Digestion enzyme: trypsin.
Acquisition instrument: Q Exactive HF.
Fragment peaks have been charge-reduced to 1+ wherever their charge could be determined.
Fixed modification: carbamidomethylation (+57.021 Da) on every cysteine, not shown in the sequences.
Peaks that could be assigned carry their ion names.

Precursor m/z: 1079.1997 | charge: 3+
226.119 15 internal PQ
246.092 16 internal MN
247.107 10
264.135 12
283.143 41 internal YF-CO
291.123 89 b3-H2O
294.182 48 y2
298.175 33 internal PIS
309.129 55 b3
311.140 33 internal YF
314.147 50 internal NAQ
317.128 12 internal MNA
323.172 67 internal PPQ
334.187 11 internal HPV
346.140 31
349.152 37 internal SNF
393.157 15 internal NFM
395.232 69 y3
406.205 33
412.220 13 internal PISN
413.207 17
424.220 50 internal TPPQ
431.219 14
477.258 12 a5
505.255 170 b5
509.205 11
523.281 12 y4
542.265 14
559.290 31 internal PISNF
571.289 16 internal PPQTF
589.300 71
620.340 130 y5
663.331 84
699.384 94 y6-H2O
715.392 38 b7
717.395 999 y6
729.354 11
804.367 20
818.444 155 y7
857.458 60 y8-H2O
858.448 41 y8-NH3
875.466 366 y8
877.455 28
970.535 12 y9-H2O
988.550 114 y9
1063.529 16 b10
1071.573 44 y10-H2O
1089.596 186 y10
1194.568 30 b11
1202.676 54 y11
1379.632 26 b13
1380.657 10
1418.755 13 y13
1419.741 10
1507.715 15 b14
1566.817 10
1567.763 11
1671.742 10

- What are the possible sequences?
  GNHPVPISNFMNAQYFSEITLGTPPQTFK 99%